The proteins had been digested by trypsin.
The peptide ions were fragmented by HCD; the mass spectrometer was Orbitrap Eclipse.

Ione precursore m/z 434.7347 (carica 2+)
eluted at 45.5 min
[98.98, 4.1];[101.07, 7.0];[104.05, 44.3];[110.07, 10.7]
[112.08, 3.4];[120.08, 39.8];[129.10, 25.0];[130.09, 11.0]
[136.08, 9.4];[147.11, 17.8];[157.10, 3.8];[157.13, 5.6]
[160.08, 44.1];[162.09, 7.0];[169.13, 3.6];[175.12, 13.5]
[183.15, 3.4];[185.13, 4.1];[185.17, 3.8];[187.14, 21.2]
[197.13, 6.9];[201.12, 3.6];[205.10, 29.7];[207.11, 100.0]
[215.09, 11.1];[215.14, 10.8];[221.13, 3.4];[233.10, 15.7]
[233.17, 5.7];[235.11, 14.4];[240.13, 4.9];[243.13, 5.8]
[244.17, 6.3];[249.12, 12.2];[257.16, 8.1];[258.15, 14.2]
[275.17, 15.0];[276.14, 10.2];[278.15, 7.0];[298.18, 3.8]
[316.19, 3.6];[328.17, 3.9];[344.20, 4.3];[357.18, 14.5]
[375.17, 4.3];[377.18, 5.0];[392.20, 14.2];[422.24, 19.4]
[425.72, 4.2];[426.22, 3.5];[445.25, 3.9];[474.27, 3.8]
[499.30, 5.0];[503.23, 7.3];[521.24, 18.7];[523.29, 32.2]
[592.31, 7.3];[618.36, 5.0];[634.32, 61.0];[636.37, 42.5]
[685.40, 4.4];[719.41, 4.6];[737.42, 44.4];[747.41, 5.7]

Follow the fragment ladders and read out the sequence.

A precursor at m/z 434.7347 with charge 2+ means a neutral mass of 867.455 Da.

Stepping through the y ions from the C-terminus, beginning from water plus a proton (19.018):
y1 147.11: +128.09 = K
y2 275.17: +128.06 = Q
y3 422.24: +147.07 = F
y4 523.29: +101.05 = T
y5 636.37: +113.08 = L/I
y6 737.42: +101.05 = T
Beyond the last y ion, up to the whole peptide (MH+): 131.04 = M

For the matched peptide, MTLTFQK, the calculated mass is 867.452 Da. These steps cannot tell L from I.

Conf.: 99%
Labelled peaks: y1 +K (147.11) | y2 +Q (275.17) | y3 +F (422.24) | y4 +T (523.29) | y5 +L (636.37) | y6 +T (737.42) | b2 +MT (233.10) | y1-H2O (129.10) | y1-NH3 (130.09) | y2-H2O (257.16) | y2-NH3 (258.15) | y5-H2O (618.36) | y6-H2O (719.41) | b2-H2O (215.09) | b3-H2O (328.17) | a2 (205.10) | p-H2O++ (425.72) | internal TL-CO (187.14) | internal TL-H2O (197.13) | internal TL (215.14) | internal TF-CO (221.13) | internal TF (249.12) | internal FQ (276.14) | internal TLT-H2O (298.18) | internal TLT (316.19) | internal TFQ (377.18) | imm Q (101.07) | imm M (104.05) | imm F (120.08)